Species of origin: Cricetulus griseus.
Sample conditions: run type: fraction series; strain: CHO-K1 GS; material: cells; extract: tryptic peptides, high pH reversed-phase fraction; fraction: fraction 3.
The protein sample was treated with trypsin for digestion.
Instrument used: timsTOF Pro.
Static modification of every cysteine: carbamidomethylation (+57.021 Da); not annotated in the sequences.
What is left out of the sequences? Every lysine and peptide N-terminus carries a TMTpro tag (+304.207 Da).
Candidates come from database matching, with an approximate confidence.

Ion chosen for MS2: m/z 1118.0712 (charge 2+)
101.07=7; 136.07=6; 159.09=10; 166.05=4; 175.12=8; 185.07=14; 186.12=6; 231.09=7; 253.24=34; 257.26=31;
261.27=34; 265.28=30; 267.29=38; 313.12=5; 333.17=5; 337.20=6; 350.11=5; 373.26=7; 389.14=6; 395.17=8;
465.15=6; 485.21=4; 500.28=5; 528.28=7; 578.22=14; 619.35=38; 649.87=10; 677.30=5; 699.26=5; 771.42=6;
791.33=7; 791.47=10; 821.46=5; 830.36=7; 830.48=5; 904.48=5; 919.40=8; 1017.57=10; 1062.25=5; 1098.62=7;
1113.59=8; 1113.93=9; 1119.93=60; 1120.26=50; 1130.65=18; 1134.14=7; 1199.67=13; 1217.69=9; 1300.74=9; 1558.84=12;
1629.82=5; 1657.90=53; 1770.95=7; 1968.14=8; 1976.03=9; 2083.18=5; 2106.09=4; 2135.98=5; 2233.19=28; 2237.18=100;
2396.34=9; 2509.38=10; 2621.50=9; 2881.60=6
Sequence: GAWPSTLLSVQNVIDCGN [99%]
Formula: C91[13C]7H156N24[15N]2O31S
Calculated monoisotopic mass: 2234.1326 Da
Mass error: -2.1 ppm
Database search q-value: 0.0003
Species: Cricetulus griseus
Residues whose order the peaks leave open: G1-W3, P4-T6, I14-D15, C16-N18
Ion assignments: 101.07 is Imm-Q | 159.09 is Imm-W | 350.11 is y3 | 578.22 is y5 | 619.35 is b3 | 677.30 is y6 | 791.33 is y7 | 904.48 is b6 | 919.40 is y8 | 1017.57 is b7 | 1130.65 is b8 | 1199.67 is b9-H2O | 1217.69 is b9 | 1558.84 is b12 | 1657.90 is b13